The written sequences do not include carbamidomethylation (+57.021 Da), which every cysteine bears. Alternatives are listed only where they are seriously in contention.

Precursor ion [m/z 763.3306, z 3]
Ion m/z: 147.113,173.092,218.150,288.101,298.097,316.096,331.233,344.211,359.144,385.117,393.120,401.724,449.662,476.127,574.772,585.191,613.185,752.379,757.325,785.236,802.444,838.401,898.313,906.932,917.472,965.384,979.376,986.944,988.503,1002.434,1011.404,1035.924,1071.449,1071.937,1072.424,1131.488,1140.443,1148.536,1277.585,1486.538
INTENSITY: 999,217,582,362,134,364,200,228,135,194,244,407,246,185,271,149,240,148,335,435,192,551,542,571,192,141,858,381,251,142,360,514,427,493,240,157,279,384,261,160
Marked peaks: 147.11: y1 +K | 218.15: y2 +A | 331.23: y3 +L | 344.21: y6(2+) +RAE | 802.44: y7 +D | 401.72: y7(2+) | 917.47: y8 +D | 988.50: y9 +A | 1148.54: y10 +C | 574.77: y10(2+) | 1277.59: y11 +E | 752.38: y13(2+) +LL | 838.40: y15(2+) +GD | 906.93: y16(2+) +H | 986.94: y17(2+) +C | 316.10: b2 +(+26)-EC | 476.13: b3 +C | 613.19: b4 +H | 785.24: b6 +GD | 393.12: b6(2+) | 898.31: b7 +L | 449.66: b7(2+) | 1011.40: b8 +L | 1140.44: b9 +E | 1486.54: b12 +CAD | 979.38: b16(2+) | 1035.92: b17(2+) +L | 1071.45: b18(2+) +A | 288.10: a2 | 585.19: a4 | 757.33: p-H2O(3+) | 298.10: internal CH
Candidates:
#1 (+26)-ECCHGDLLECADDRAELAK: 0.90
Error: +1.4 ppm
Backbone bonds with an ion: 14 of 18
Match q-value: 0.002
Species: Mus musculus
Order taken from the database: E1-C2, G5-D6, R14-E16

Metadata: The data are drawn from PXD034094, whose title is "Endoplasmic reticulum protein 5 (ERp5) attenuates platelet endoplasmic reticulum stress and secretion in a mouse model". The sample comes from Mus musculus. For digestion, trypsin was used. How were the spectra acquired? On Q Exactive HF, using HCD.